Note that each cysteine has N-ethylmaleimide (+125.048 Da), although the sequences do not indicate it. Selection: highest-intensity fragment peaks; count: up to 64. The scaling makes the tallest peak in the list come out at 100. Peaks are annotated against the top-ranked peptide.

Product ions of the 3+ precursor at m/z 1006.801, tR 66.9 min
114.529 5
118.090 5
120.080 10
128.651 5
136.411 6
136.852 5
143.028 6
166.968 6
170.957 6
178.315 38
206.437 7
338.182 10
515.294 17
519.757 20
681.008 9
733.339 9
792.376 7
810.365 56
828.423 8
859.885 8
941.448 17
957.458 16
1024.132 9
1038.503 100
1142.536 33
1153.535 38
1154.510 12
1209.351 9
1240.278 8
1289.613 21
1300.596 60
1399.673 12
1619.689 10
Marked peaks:
  338.182 y2
  941.448 y8
  1038.503 y9
  519.757 y9²⁺
  1153.535 y10
  1300.596 y11
  1399.673 y12
  515.294 b5
  828.423 b8
  957.458 b9
  1142.536 b11
  1289.613 b12
  810.365 b15²⁺
  120.080 F immonium
Best match: SSALRPTDEGQFSNEVFDPSMSQAVYR (confidence 90%)
Mods: none
Molecular formula: C129H196N36O46S
Calculated monoisotopic mass: 3017.3825 Da
Neutral mass: 3017.381 Da
Order not shown by the fragments: S1-R5, P6-D8, G10-Q11, S13-E15, S20-V25, Y26-R27

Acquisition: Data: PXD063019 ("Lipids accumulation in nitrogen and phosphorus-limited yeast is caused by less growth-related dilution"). Species listed for the study: Yarrowia lipolytica and Rhodotorula toruloides. Recorded for this sample: strain: IFO0880; material: cells; method: label-free data-dependent acquisition, Orbitrap Fusion Lumos. The proteins had been digested by trypsin. The fragments were produced by HCD.